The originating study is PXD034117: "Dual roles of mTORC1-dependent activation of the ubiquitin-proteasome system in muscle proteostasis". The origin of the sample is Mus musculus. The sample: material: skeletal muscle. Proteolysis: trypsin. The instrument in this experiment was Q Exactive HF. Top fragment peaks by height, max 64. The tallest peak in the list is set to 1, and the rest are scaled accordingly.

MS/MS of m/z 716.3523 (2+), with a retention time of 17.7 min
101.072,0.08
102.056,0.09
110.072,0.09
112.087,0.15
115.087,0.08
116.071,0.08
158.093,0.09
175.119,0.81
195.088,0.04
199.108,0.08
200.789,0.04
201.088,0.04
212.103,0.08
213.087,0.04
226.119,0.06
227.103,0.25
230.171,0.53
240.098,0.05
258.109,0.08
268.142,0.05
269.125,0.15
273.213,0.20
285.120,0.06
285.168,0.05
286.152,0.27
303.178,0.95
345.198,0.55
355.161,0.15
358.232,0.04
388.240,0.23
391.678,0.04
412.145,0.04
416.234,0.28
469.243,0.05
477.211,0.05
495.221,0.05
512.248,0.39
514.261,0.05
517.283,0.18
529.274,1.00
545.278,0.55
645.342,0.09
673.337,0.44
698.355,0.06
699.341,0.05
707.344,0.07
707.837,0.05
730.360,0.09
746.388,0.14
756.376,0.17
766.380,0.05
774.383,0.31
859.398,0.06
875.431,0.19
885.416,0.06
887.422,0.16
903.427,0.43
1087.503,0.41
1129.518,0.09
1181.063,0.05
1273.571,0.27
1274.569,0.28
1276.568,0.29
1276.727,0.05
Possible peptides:
#1 [+229.1629]-DAEQTEPEQR	99%
Mods: a TMT 6/10/11-plex tag on the N-terminus; Molecular formula: C55[13C]4H95N16[15N]O24; Theoretical neutral mass: 1430.6840 Da; Intensity explained: 79%; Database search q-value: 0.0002; Source protein: Microtubule-associated protein 1A (Map1a, Q9QYR6); Species: Mus musculus
Peak assignments: 529.274 is y4 | 303.178 is y2 | 175.119 is y1 | 545.278 is b3 | 345.198 is b1 | 230.171 is whole tag | 673.337 is b4 | 903.427 is b6 | 1087.503 is y9 | 512.248 is y4-17 | 774.383 is b5 | 416.234 is b2 | 286.152 is y2-17 | 227.103 is int EP | 388.240 is a2 | 875.431 is a6 | 517.283 is a3 | 756.376 is b5-18 | 887.422 is y7 | 355.161 is int PEQ | 112.087 is Imm-R-17 | 746.388 is a5 | 158.093 is y1-17 | 645.342 is a4 | 102.056 is Imm-E | 1129.518 is b8 | 101.072 is Imm-Q | 199.108 is int EP-28 | 258.109 is int EQ | 707.344 is parent-18(2+) | 885.416 is b6-18 | 285.168 is y2-18 | 707.837 is parent-17(2+) | 240.098 is int EQ-18 | 201.088 is int AE